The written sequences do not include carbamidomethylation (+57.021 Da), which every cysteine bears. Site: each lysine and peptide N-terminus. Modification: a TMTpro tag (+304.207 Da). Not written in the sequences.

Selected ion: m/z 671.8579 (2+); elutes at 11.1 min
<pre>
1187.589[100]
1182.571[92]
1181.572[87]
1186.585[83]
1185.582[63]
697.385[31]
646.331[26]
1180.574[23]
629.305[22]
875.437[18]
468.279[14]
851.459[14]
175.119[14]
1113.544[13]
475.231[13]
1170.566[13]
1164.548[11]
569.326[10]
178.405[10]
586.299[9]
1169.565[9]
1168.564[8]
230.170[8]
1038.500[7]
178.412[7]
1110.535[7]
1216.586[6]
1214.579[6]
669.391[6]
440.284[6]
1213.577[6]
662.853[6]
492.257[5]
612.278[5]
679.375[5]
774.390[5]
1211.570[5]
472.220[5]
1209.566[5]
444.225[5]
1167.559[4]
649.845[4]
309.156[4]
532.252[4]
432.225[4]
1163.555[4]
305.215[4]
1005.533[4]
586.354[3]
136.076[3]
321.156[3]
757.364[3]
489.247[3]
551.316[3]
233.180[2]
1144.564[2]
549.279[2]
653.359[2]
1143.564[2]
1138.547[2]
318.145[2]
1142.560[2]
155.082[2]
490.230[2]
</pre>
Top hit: YTQPGPGYR - 99%
Modifications: only the fixed ones
Molecular formula: C55[13C]7H92N14[15N]2O17
Theoretical neutral mass: 1341.7002 Da
Precursor mass error: +0.8 ppm
Bond coverage: 7 of 8
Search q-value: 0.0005
From protein: Protein TFG (TFG, Q92734)
Protein positions: 392-400
Termini: one end was not made by the enzyme
Order not shown by the fragments: P6-G7
Peak assignments: 136.08 is immonium Y | 175.12 is y1 | 305.22 is intact tag | 309.16 is internal PGPG | 318.15 is internal PGY | 321.16 is y2-NH3 | 440.28 is a1 | 468.28 is b1 | 472.22 is internal PGPGY | 475.23 is y4-NH3 | 492.26 is y4 | 532.25 is y5-NH3 | 549.28 is y5 | 551.32 is b2-H2O | 569.33 is b2 | 629.31 is y6-NH3 | 646.33 is y6 | 662.85 is precursor-H2O^2 | 669.39 is a3 | 679.38 is b3-H2O | 697.39 is b3 | 757.36 is y7-NH3 | 774.39 is y7 | 851.46 is b5 | 875.44 is y8 | 1005.53 is b7

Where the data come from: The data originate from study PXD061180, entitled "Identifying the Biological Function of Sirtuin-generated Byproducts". The sample material stems from Homo sapiens. The sample: strain: HCT116; material: cell lysate; extract: soluble fraction after 48-58 °C heat gradient; multiplexed treatments: water control, O-acetyl-ADP-ribose, ADP-ribose, nicotinamide, NAD, AMP (1 mM each). Digested with trypsin. The instrument in this experiment was Orbitrap Fusion Lumos; ions were fragmented by HCD.